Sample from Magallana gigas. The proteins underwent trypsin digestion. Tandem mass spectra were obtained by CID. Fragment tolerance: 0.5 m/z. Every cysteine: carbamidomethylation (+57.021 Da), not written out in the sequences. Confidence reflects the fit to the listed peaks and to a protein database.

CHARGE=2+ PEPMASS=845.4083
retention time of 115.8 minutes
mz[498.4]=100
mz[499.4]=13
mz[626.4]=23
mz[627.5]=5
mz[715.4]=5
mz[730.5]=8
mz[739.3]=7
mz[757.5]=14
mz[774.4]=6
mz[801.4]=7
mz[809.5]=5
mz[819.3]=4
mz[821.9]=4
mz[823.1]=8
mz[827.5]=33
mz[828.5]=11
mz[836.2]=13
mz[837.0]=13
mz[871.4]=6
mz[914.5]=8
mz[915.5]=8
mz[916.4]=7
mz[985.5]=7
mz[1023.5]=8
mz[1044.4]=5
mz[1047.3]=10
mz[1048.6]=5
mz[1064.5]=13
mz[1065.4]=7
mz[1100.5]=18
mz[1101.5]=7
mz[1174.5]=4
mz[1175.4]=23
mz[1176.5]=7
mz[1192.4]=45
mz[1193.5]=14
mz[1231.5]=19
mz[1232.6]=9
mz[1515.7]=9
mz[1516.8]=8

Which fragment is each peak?
y4+ 498.4
y5+ 626.4
y6+ 757.5
y7+ 871.4
y8+ 985.5
y9+ 1100.5
y10+ 1231.5
y12++ 730.5
b7+ 819.3
b9+ 1064.5
b10+ 1192.4
b13+ 1515.7
b7-H2O+ 801.4
b8-H2O+ 915.5
b9-NH3+ 1047.3
b10-H2O+ 1174.5
b10-NH3+ 1175.4
prec-H2O++ 836.2
y4+ iso1 499.4
y5+ iso1 627.5
b9+ iso1 1065.4
y9+ iso1 1101.5
b10-NH3+ iso1 1176.5
b10+ iso1 1193.5
y10+ iso1 1232.6
b13+ iso1 1516.8

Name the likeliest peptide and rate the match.
1. VMDIMDNNMQPLIR (firm, 99%)

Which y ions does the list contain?
y4, y5, y6, y7, y8, y9, y10 and y12.

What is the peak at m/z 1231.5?
The ion y10+ gives the peak at m/z 1231.5; it corresponds to the last 10 residues (MDNNMQPLIR), charge 1+.

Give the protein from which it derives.
Phospholipid scramblase (A0A8W8LBV4), residues 101 to 114 (other genes whose proteins hold it: 5).

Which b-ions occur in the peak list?
b7, b9, b10 and b13.